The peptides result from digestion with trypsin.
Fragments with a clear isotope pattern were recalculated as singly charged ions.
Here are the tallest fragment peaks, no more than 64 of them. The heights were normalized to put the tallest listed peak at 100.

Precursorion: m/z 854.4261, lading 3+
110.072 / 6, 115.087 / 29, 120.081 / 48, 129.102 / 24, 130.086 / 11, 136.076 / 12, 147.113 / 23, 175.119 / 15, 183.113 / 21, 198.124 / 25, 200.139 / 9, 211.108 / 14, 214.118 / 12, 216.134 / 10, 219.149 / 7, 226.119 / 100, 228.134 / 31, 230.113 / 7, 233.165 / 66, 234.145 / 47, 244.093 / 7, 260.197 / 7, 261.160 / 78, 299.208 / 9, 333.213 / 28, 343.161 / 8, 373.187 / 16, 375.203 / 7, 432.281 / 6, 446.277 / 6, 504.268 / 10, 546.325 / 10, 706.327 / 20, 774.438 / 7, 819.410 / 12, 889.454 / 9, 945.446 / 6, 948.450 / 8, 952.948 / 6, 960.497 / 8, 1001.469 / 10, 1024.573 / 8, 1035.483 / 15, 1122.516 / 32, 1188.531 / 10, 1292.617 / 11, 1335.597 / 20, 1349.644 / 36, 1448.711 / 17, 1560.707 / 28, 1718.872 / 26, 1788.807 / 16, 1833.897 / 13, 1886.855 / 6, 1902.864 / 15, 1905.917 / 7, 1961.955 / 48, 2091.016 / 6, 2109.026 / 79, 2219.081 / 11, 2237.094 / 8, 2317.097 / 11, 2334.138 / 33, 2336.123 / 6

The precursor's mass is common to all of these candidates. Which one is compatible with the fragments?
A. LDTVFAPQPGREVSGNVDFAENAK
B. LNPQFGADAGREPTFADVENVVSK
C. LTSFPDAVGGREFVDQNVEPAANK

B = LNPQFGADAGREPTFADVENVVSK. Number of matched b and y ions: 1 for A, 14 for B and 3 for C.

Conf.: 0.99
Ion assignments:
- y20, 2109.026
- imm. F, 120.081
- y19, 1961.955
- y2, 234.145
- y22, 2334.138
- b2, 228.134
- y3, 333.213
- y16, 1718.872
- y1-H2O, 129.102
- y1, 147.113
- int(PQF), 373.187
- b2-NH3, 211.108
- y17, 1833.897
- y1-NH3, 130.086
- y21-H2O, 2219.081
- y22-NH3, 2317.097
- y2-H2O, 216.134
- y5, 546.325
- a2, 200.139
- y21, 2237.094
- y9, 960.497
- int(VEN), 343.161
- int(GAD), 244.093
- y7, 774.438
- y4, 432.281
- y20-H2O, 2091.016